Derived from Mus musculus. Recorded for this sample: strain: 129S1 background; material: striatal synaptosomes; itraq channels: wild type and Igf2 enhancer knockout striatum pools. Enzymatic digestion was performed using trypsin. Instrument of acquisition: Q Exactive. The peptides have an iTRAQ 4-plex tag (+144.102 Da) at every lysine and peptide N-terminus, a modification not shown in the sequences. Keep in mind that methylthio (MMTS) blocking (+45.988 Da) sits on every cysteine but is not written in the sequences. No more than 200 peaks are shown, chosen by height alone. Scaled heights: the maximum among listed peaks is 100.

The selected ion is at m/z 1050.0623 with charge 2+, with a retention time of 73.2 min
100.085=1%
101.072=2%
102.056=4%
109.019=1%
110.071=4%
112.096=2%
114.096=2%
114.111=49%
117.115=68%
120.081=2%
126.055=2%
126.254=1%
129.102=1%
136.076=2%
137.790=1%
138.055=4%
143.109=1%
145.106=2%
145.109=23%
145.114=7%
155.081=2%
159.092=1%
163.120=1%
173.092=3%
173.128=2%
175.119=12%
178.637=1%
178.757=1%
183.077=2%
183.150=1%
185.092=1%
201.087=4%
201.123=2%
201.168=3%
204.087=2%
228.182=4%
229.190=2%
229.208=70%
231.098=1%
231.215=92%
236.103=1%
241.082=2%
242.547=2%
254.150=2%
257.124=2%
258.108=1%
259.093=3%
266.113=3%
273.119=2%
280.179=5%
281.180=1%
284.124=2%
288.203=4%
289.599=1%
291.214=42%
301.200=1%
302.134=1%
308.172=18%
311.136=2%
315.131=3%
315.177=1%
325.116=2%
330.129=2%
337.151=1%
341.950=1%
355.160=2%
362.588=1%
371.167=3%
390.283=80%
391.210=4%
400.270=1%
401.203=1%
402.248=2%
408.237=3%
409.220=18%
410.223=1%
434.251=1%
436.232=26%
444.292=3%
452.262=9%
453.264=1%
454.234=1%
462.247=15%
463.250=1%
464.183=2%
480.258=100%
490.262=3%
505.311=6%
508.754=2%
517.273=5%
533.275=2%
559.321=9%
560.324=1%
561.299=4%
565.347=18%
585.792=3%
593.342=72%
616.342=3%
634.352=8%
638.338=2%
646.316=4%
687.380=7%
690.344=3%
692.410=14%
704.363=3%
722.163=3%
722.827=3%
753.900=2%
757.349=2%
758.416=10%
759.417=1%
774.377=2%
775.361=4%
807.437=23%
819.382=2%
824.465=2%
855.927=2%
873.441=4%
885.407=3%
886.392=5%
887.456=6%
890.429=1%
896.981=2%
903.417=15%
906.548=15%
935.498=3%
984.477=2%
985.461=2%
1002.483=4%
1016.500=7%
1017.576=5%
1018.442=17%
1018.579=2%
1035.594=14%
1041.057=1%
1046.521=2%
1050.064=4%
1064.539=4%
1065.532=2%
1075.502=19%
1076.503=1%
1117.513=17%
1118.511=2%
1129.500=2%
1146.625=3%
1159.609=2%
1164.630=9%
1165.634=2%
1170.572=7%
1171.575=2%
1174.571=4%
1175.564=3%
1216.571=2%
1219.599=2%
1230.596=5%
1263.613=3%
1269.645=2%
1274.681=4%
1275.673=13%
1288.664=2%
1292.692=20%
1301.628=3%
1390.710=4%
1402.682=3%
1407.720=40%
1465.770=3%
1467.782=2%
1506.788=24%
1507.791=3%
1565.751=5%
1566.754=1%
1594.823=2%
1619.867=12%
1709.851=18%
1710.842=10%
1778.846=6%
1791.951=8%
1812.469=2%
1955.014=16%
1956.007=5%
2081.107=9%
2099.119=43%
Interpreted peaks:
- b3+, 480.26
- y2+, 390.28
- b4+, 593.34
- reporter, 117.12
- reporter, 114.11
- prec+, 2099.12
- y1+, 291.21
- y9+, 1407.72
- y10+, 1506.79
- b6+, 807.44
- whole tag, 145.11
- y8+, 1292.69
- b2+, 409.22
- b12+, 1709.85
- b1+, 308.17
- a4+, 565.35
- y5+, 906.55
- b3-H2O+, 462.25
- y6+, 1035.59
- b5+, 692.41
- y8-NH3+, 1275.67
- y11+, 1619.87
- b12+ M+1, 1710.84
- a3+, 452.26
- y7+, 1164.63
- y13+, 1791.95
- y4+, 634.35
- y3+, 505.31
- internal KED, 517.27
- y6-H2O+, 1017.58
- a1+, 280.18
- b2-H2O+, 391.21
- immonium E, 102.06
- b8+, 1064.54
- internal EKED, 646.32
- prec++, 1050.06
- y8-H2O+, 1274.68
- y7-H2O+, 1146.63
- b7+, 935.50
- y4-H2O+, 616.34
- internal EE, 259.09
- internal TA, 173.09
- y9++, 704.36
- b10+, 1465.77
- y10+ M+1, 1507.79
- immonium Y, 136.08
- b11+, 1594.82
- internal EK, 402.25
- b8-H2O+, 1046.52
- y7+ M+1, 1165.63
- b8+ M+1, 1065.53
- y10++, 753.90
- y8-NH3++, 638.34
- immonium Q, 101.07
- y6-H2O+ M+1, 1018.58
- internal EE-H2O, 241.08
- internal TA-H2O, 155.08
- internal EE-CO, 231.10
- internal QE, 258.11
- a1+ M+1, 281.18
- prec-H2O++, 1041.06
- b3-H2O+ M+1, 463.25
- b2+ M+1, 410.22
- a3+ M+1, 453.26
Best candidate: YTALVDQEEKEDVK (almost certain)
Theoretical neutral mass: 2098.1159 Da
Precursor error: -2.8 ppm
Intensity explained: 60%
Bond coverage: 13 of 13
Source protein: ATP synthase peripheral stalk subunit d, mitochondrial (Atp5pd, Q9DCX2)
Position in protein: 86-99
Taxon: Mus musculus
Observed mass: 2098.110 Da